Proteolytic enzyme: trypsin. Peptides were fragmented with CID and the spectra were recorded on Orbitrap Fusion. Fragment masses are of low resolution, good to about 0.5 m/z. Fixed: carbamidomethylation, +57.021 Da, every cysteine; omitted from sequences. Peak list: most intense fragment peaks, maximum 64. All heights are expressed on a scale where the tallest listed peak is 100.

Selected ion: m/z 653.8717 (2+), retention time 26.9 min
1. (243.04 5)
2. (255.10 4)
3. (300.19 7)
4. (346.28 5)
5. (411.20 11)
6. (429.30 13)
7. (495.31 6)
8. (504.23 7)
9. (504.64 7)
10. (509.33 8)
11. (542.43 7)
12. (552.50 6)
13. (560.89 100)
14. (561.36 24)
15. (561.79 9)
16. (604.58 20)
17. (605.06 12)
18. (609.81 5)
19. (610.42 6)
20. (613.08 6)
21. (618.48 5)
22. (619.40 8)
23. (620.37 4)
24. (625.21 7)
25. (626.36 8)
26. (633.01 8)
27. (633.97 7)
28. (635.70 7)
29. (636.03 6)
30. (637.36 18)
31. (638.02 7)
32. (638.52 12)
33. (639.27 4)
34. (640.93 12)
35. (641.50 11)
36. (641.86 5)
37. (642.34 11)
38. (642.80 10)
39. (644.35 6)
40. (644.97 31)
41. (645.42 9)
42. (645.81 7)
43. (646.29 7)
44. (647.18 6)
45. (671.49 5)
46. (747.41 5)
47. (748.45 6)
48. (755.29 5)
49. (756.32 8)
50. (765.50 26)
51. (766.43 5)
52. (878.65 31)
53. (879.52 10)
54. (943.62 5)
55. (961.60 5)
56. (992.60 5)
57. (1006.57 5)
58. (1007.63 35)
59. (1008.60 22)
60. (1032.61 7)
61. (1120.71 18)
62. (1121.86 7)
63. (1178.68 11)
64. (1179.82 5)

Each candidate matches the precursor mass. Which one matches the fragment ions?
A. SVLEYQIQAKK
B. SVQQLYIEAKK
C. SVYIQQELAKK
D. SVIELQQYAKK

D fits best. Counting the matched b and y ions gives 11 for A, 7 for B, 6 for C and 15 for D.

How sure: confident, 99%
Marked peaks: y9++ 560.89 | y8 1007.63 | prec-H2O++ 644.97 | y7 878.65 | y6 765.50 | y8 iso1 1008.60 | y9 1120.71 | y5 637.36 | b4 429.30 | b4-H2O 411.20 | y7 iso1 879.52 | y4 509.33 | y5-H2O 619.40 | b9 1032.61 | b3 300.19 | b5 542.43 | y9 iso1 1121.86 | y10++ 610.42 | y6-NH3 748.45 | y6 iso1 766.43 | b8 961.60 | b8-H2O 943.62 | y3 346.28